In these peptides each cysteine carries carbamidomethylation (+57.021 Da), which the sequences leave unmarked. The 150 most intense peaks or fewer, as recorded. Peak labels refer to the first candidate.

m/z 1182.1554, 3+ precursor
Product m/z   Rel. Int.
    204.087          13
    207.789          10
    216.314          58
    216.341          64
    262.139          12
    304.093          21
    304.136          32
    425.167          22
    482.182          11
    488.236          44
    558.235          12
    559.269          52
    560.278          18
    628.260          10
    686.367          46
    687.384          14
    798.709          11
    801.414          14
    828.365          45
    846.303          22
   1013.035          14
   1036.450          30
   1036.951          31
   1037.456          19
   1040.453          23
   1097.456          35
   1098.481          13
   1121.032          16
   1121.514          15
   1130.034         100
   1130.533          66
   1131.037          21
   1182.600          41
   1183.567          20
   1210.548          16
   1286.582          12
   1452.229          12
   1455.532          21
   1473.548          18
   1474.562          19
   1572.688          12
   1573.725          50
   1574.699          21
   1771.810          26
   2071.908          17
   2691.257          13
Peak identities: [(559.269, "y5"), (828.365, "y8"), (1040.453, "y10"), (1097.456, "y11"), (1210.548, "y12"), (2071.908, "y21"), (1036.450, "y21++"), (846.303, "b11"), (1473.548, "b18"), (1572.688, "y16-H2O"), (1573.725, "y16-NH3"), (1455.532, "b18-H2O"), (304.093, "internal GDM"), (425.167, "internal PPDD"), (482.182, "internal PPDDG"), (560.278, "y5 13C"), (1036.951, "y21++ 13C"), (1037.456, "y21++ 13C2"), (1474.562, "b18 13C")]
Putative peptide: GGGGGGGDMAEPSEAGDAPPDDGPPGELGPDGPDGPEEK
Reliability: weak, 60%
Neutral mass: 3543.444 Da

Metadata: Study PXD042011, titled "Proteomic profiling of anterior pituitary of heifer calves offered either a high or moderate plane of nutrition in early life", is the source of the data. The sample comes from Bos taurus. Proteolysis was carried out with trypsin. Fragmentation was carried out by HCD, with Q Exactive HF as the instrument.